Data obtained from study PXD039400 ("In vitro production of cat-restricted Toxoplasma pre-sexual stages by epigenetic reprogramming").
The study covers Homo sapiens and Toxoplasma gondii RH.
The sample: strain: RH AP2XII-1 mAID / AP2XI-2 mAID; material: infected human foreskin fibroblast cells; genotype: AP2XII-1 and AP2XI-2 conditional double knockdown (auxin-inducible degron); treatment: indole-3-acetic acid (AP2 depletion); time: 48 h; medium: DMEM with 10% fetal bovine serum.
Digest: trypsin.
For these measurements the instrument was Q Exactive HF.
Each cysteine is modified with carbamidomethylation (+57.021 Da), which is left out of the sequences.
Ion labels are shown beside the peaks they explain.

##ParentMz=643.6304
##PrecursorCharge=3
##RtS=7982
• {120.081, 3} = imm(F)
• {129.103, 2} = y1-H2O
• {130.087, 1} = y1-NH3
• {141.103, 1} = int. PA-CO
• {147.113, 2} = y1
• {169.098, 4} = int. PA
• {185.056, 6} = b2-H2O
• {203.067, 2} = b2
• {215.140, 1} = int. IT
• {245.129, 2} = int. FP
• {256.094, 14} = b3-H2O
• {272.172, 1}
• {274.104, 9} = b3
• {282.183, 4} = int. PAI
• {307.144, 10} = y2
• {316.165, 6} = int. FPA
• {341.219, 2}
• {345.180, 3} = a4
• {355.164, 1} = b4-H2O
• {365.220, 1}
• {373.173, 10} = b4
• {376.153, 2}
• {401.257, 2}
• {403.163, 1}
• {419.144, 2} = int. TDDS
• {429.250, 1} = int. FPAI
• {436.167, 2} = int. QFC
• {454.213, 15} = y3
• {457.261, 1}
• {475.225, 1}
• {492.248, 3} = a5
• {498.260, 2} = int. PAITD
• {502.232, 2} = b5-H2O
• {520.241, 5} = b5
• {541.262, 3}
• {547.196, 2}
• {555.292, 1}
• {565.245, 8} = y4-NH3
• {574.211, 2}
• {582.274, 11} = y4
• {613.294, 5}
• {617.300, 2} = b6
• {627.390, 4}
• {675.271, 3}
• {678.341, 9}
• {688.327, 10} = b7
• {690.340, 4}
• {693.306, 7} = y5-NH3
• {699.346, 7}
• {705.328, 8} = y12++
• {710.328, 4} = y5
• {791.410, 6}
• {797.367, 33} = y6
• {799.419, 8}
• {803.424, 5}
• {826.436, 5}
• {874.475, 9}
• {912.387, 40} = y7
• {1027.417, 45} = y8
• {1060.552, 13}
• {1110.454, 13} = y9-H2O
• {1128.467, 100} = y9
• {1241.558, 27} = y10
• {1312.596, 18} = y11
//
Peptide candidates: {"DSAVFPAITDDSQQFCK": "99%"}
PTMs: only the fixed ones | Molecular formula: C83H125N21O30S | Precursor mass error: +3.7 ppm | Bonds covered: 15 of 16 | Neutral mass: 1927.869 Da | Order not shown by the fragments: D1-S2